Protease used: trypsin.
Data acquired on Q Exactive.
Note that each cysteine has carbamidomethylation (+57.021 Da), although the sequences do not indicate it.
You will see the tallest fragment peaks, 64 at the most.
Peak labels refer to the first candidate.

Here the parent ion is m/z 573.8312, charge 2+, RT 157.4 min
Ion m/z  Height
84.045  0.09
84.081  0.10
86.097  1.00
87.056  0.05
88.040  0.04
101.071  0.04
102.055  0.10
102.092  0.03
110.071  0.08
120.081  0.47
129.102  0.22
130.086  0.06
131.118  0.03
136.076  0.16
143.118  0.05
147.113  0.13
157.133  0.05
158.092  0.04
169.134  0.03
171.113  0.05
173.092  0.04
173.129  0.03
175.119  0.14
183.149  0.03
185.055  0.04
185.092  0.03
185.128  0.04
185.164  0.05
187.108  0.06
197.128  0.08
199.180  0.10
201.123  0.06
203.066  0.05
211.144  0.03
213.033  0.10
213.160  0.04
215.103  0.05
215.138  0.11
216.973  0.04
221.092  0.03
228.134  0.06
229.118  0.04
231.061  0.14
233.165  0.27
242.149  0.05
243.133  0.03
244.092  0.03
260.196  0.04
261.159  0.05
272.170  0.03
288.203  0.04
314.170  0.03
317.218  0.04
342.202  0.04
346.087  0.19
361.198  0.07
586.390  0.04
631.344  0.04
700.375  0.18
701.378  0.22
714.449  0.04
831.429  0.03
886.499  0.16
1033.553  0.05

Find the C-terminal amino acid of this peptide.
Lysine, written K.

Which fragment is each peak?
y(1) +K = 147.113 | y(3) +AV = 317.218 | y(6) +LGV = 586.390 | y(8) +GA = 714.449 | y(10) +GD = 886.499 | y(11) +F = 1033.553 | b(2) +LF = 261.159 | y(1)-H2O = 129.102 | y(1)-NH3 = 130.086 | a(2) = 233.165 | int GVA = 228.134 | int GAL = 242.149 | int DGA = 244.092 | imm K-NH3 = 84.081 | imm L/I = 86.097 | imm D = 88.040 | imm F = 120.081

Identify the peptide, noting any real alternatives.
LFGDGALGVAVK, firm

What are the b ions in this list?
b2.

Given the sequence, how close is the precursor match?
Calculated m/z: 573.8295; error: +3.0 ppm.